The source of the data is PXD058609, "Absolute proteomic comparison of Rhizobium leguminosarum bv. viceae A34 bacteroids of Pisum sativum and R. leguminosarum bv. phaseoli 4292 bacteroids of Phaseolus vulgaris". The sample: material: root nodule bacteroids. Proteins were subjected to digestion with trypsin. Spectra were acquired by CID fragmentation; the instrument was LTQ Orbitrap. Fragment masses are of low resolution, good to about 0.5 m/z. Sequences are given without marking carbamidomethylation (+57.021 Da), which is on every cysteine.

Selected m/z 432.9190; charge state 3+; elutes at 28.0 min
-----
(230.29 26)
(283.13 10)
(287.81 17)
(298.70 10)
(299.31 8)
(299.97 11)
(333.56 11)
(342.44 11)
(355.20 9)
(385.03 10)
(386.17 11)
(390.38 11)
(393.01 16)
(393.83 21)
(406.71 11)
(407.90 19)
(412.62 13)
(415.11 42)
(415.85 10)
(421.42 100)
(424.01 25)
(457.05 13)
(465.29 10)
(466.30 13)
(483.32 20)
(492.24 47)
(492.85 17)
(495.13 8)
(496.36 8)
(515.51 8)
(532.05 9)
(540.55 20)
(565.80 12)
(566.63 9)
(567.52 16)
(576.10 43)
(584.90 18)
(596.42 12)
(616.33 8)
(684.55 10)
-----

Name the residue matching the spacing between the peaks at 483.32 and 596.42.
The separation is 113.10, consistent with leucine or isoleucine (L/I) at residue mass 113.08.

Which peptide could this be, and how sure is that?
KRVETSLQHAK
Estimated probability: 99%

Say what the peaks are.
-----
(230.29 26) unknown
(283.13 10) unknown
(287.81 17) unknown
(298.70 10) y5(2+) or b5-H2O(2+)
(299.31 8) unknown
(299.97 11) unknown
(333.56 11) unknown
(342.44 11) y6(2+) or b6-H2O(2+)
(355.20 9) y3
(385.03 10) unknown
(386.17 11) unknown
(390.38 11) unknown
(393.01 16) y7(2+)
(393.83 21) unknown
(406.71 11) unknown
(407.90 19) b7(2+)
(412.62 13) unknown
(415.11 42) unknown
(415.85 10) unknown
(421.42 100) unknown
(424.01 25) unknown
(457.05 13) unknown
(465.29 10) y4-H2O
(466.30 13) unknown
(483.32 20) y4
(492.24 47) unknown
(492.85 17) unknown
(495.13 8) b4-H2O
(496.36 8) b4-NH3
(515.51 8) unknown
(532.05 9) unknown
(540.55 20) b9(2+)
(565.80 12) unknown
(566.63 9) unknown
(567.52 16) unknown
(576.10 43) b10(2+)
(584.90 18) y10(2+)
(596.42 12) y5
(616.33 8) unknown
(684.55 10) unknown
-----

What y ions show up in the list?
y3, y4, y5, y7 and y10.

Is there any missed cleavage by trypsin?
n = 2; after K1 and R2.